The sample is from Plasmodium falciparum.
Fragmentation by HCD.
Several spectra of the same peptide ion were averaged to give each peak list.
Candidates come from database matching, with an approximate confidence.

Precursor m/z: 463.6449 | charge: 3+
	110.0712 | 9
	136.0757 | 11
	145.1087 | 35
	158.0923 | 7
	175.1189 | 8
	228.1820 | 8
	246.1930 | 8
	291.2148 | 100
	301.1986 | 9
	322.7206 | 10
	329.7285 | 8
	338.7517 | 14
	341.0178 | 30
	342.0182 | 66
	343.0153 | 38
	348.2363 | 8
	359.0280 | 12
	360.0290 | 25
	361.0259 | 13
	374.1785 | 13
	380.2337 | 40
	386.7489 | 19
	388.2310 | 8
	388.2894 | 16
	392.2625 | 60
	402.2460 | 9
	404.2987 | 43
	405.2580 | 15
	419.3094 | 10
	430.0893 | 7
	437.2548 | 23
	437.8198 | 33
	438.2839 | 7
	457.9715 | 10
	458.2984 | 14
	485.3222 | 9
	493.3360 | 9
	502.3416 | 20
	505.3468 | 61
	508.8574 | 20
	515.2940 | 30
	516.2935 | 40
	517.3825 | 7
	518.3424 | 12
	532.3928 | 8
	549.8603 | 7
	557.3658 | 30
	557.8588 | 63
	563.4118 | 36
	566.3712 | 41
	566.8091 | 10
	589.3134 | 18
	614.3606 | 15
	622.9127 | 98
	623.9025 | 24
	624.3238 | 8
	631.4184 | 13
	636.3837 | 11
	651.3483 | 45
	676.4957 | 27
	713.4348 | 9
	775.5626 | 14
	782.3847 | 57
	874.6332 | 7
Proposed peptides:
- (+144.10)-IQEVVIK(+144.10)K(+144.10) (99%)
Modifications: an iTRAQ 4-plex tag on the N-terminus, an iTRAQ 4-plex tag on K7 and an iTRAQ 4-plex tag on K8
Chemical formula: C56[13C]9H117N14[15N]3O15
Calculated mass: 1387.9128 Da
Backbone bonds with an ion: 7 of 7
Order not fixed by the main ion series: none
Annotated peaks: y1 at 291.21 | y7-NH3++ at 557.86 | y7++ at 566.37 | y2 at 563.41 | cleaved tag at 145.11 | y5++ at 437.82 | b3 at 515.29 | y7-H2O++ at 557.37 | y3 at 676.50 | y6++ at 502.34 | y4++ at 388.29 | b4 at 614.36 | precursor-NH3+++ M+1 at 458.30 | y3++ at 338.75 | y4 at 775.56 | precursor-NH3+++ at 457.97 | b5 at 713.43 | y6-H2O++ at 493.34 | y5 at 874.63 | b7++ at 549.86